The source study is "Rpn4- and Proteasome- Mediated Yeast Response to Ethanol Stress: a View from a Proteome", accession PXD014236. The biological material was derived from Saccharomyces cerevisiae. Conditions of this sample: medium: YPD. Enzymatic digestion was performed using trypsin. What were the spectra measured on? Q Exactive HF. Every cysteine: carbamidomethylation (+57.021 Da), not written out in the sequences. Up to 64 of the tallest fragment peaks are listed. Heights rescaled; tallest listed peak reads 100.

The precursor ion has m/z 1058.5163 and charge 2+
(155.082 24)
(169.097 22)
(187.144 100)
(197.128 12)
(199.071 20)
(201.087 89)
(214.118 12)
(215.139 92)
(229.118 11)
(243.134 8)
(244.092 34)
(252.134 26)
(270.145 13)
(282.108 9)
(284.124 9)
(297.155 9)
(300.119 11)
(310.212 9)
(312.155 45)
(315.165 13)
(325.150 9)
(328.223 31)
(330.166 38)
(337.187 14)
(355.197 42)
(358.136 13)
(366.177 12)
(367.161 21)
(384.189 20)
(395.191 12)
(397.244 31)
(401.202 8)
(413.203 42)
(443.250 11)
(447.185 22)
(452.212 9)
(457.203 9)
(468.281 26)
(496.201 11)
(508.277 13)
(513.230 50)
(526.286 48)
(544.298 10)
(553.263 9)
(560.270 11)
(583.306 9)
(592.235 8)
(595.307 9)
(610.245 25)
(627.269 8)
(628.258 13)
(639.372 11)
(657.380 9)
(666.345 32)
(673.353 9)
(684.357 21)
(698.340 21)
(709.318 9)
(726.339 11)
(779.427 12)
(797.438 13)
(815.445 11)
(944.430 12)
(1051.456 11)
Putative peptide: TILSELSALEDPATNEGGVEA
Reliability: 0.90
Mods: none
Formula: C89H146N22O37
Precursor mass error: -1.8 ppm
Explained intensity: 56%
Protein's organism: Saccharomyces cerevisiae
Peptide ends: one end was not made by the enzyme
Fragment annotation:
(155.082 24) ?
(169.097 22) ?
(187.144 100) a2
(197.128 12) b2-18
(199.071 20) ?
(201.087 89) y2-18
(214.118 12) int(GGV)
(215.139 92) b2
(229.118 11) ?
(243.134 8) ?
(244.092 34) int(EGG)
(252.134 26) int(PAT-18)
(270.145 13) int(PAT)
(282.108 9) ?
(284.124 9) int(DPA)
(297.155 9) ?
(300.119 11) ?
(310.212 9) b3-18
(312.155 45) int(LSE-18)
(315.165 13) ?
(325.150 9) ?
(328.223 31) b3
(330.166 38) int(LSE)
(337.187 14) ?
(355.197 42) ?
(358.136 13) int(NEGG)
(366.177 12) ?
(367.161 21) ?
(384.189 20) int(PATN)
(395.191 12) ?
(397.244 31) b4-18
(401.202 8) int(ELSA)
(413.203 42) ?
(443.250 11) int(ILSE)
(447.185 22) ?
(452.212 9) ?
(457.203 9) ?
(468.281 26) ?
(496.201 11) ?
(508.277 13) ?
(513.230 50) int(PATNE)
(526.286 48) b5-18
(544.298 10) b5
(553.263 9) ?
(560.270 11) ?
(583.306 9) ?
(592.235 8) ?
(595.307 9) ?
(610.245 25) ?
(627.269 8) ?
(628.258 13) ?
(639.372 11) b6-18
(657.380 9) b6
(666.345 32) ?
(673.353 9) ?
(684.357 21) ?
(698.340 21) ?
(709.318 9) ?
(726.339 11) ?
(779.427 12) ?
(797.438 13) b8-18
(815.445 11) b8
(944.430 12) y10
(1051.456 11) ?